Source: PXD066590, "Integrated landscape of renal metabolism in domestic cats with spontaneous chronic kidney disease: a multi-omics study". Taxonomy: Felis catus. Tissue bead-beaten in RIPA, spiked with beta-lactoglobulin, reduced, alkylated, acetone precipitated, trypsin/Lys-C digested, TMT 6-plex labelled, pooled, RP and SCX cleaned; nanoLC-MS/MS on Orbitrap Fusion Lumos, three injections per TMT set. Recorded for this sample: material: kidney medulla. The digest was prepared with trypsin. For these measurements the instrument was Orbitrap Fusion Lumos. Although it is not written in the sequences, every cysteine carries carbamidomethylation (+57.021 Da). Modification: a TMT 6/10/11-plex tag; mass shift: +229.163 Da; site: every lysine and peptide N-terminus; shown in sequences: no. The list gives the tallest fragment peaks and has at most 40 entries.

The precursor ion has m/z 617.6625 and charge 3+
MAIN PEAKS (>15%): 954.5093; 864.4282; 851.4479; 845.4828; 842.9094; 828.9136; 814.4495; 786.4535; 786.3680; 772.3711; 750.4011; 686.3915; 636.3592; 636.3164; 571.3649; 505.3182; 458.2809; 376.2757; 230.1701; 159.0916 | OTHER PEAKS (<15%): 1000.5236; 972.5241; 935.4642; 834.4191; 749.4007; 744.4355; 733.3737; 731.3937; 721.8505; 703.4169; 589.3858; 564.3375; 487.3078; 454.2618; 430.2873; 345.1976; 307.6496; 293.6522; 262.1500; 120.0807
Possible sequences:
1. DILDQWTNMEK	0.99
Modified residues: only the fixed ones
Chemical formula: C76[13C]8H133N17[15N]2O25S
Calculated monoisotopic mass: 1849.9650 Da
Mass error: +0.4 ppm
Protein: medium-chain acyl-CoA ligase (ACSM3, A0ABI7Z2V9)
Species: Felis catus
Order not shown by the fragments: none
Ions assigned: 376.2757 (y1 +K); 505.3182 (y2 +E); 636.3592 (y3 +M); 750.4011 (y4 +N); 851.4479 (y5 +T); 345.1976 (b1 +D); 458.2809 (b2 +I); 571.3649 (b3 +L); 686.3915 (b4 +D); 814.4495 (b5 +Q); 1000.5236 (b6 +W); 487.3078 (y2-H2O); 733.3737 (y4-NH3); 834.4191 (y5-NH3); 430.2873 (a2); 786.4535 (a5); 159.0916 (imm(W)); 230.1701 (cleaved tag)